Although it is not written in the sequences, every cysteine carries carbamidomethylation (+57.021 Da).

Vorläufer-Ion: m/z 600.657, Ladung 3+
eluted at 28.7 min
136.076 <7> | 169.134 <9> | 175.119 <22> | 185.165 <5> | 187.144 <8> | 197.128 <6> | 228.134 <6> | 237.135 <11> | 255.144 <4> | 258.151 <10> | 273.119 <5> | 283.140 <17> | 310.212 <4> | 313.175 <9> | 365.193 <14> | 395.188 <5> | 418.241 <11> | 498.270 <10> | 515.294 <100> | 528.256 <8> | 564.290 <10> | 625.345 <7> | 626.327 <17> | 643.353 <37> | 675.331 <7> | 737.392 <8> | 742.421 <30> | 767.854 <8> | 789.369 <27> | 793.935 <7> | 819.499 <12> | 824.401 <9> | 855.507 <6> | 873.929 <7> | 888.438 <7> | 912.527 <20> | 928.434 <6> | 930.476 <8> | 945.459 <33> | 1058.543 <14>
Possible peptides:
- VHQYFNVGLVQPGSVR	high
Elemental formula: C82H126N24O22
Theoretical neutral mass: 1798.9479 Da
Bond coverage: 12 of 15
Neutral mass: 1798.949 Da
Stretches of unproven order: V1-H2, G13-V15
Matched peaks: [(515.294, "y5"), (643.353, "y6"), (945.459, "b8"), (742.421, "y7"), (789.369, "b6"), (175.119, "y1"), (912.527, "y9"), (283.140, "int(QPG)"), (626.327, "y6-NH3"), (1058.543, "b9"), (365.193, "b3"), (237.135, "b2"), (418.241, "y4"), (258.151, "y5++"), (498.270, "y5-NH3"), (313.175, "y6-H2O++"), (528.256, "b4"), (675.331, "b5"), (625.345, "y6-H2O"), (136.076, "imm(Y)"), (888.438, "b7"), (228.134, "int(VQ)"), (928.434, "b8-NH3"), (855.507, "y8"), (395.188, "b6++")]

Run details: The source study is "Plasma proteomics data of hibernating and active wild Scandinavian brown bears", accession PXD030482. The analysed material came from Ursus arctos arctos. Sample conditions: material: blood plasma (EDTA); extract: 50K MWCO filter permeate. The protein sample was treated with trypsin for digestion. Instrument: Q Exactive HF (fragmentation by HCD).